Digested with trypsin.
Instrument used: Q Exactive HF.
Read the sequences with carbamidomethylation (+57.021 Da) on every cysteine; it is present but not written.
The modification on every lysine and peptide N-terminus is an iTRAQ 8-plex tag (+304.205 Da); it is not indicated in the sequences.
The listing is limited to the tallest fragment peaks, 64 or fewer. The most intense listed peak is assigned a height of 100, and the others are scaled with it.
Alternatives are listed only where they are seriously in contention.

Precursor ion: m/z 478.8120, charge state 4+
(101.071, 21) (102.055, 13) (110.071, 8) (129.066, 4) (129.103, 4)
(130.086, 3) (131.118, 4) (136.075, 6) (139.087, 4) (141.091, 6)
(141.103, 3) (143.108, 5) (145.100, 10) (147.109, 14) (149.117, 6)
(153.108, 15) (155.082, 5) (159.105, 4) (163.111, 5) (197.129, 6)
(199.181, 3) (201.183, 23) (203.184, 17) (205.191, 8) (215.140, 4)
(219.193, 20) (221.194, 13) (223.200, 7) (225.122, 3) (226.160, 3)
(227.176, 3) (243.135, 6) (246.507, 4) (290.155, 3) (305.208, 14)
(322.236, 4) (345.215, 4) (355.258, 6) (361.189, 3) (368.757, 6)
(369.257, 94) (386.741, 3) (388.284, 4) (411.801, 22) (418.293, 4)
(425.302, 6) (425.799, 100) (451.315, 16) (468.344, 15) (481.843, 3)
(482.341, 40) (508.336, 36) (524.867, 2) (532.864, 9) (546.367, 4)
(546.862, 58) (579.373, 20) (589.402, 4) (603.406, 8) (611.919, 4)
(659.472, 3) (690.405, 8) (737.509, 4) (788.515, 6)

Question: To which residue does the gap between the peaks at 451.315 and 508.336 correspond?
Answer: The gap comes to 57.021. The residue that fits is glycine (G), residue mass 57.021.

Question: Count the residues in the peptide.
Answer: Its length is 9 residues.

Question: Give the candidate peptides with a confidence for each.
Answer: KLIELQAGK
Posterior probability: 99%

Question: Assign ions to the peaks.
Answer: y1 451.315, y1^2 226.160, y2 508.336, y3 579.373, b1 737.509, b1^2 369.257, b2^2 425.799, b3^2 482.341, b4^2 546.862, b5^2 603.406, y4-NH3 690.405, int(AG) 129.066, int(LI) 227.176, immonium Q 101.071, immonium E 102.055, tag ion 305.208

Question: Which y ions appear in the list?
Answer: y1, y2 and y3.

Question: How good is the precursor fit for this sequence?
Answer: With a calculated m/z of 478.8144, the error comes to -5.0 ppm.

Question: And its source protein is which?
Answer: Glucosidase 2 subunit beta (A0A8C2PKC7), residues 244 to 252; number of other genes with the same peptide: 4.

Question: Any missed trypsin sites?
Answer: 1 altogether: after K1.